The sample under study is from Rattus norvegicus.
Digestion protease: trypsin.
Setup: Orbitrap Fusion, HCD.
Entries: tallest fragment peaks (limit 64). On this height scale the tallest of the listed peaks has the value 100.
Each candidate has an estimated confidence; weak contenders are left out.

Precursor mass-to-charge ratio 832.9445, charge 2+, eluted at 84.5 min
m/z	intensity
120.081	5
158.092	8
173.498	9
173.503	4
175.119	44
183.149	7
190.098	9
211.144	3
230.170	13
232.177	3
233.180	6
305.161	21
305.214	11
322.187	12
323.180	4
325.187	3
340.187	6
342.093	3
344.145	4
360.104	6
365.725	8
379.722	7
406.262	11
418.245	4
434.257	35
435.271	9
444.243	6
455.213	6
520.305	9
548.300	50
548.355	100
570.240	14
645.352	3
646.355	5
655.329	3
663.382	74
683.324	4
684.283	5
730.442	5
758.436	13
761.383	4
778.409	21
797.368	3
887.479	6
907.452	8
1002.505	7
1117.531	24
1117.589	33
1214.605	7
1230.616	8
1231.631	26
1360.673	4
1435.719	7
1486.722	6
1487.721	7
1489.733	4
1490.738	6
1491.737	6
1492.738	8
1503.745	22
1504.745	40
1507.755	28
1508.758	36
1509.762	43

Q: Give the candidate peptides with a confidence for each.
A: (tmtpro)-ENPIEDDLIFR (0.99)

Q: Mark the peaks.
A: 120.08: imm. F, 158.09: y1-NH3, 175.12: y1, 183.15: internal PI-CO, 211.14: internal PI, 305.16: y2-NH3, 305.21: intact tag, 322.19: y2, 325.19: internal NPI, 340.19: internal PIE, 342.09: internal EDD-H2O, 344.15: internal DDL, 360.10: internal EDD, 406.26: a1, 418.25: y3-NH3, 434.26: b1, 435.27: y3, 455.21: internal PIED, 520.31: a2, 548.30: b2, 548.36: y4, 570.24: internal PIEDD, 645.35: b3, 646.36: y5-NH3, 663.38: y5, 683.32: internal PIEDDL, 730.44: a4, 758.44: b4, 761.38: y6-NH3, 778.41: y6, 887.48: b5, 907.45: y7, 1002.51: b6, 1117.53: b7, 1117.59: y9, 1214.61: y10-NH3, 1230.62: b8, 1231.63: y10

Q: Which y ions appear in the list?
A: y1, y2, y3, y4, y5, y6, y7, y9 and y10.